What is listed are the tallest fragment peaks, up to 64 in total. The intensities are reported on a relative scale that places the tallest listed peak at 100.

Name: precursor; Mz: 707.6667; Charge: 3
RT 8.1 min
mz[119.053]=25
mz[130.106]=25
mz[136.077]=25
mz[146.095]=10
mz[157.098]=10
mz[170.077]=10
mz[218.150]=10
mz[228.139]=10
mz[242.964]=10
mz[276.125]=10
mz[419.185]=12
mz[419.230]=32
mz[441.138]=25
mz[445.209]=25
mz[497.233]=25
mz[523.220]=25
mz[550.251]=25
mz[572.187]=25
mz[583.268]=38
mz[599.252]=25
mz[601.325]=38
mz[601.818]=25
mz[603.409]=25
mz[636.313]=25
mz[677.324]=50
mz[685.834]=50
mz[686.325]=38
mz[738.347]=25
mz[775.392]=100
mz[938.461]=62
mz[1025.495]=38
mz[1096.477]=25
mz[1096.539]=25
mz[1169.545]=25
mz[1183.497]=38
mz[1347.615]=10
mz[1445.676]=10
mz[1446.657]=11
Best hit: INTHPNSSTGSSYVEQGNTK [0.90]
Modifications: none | Neutral mass: 2119.978 Da | Order not shown by the fragments: I1-N2, T3-N6, S7-T9, G10-S11, E15-Q16, G17-K20
Fragment ions: y4 at 419.230 | y7 at 775.392 | y8 at 938.461 | y9 at 1025.495 | y11 at 1169.545 | b2 at 228.139 | b6 at 677.324 | b14 at 1445.676 | b12-H2O²⁺ at 583.268 | immonium Y at 136.077

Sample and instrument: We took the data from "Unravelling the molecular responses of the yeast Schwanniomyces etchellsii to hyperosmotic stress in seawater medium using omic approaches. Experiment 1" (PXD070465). Conditions of this sample: organism: Schwanniomyces etchellsii; strain: CECT 11406; material: yeast cells. Protease: trypsin. Instrument: TripleTOF 6600+.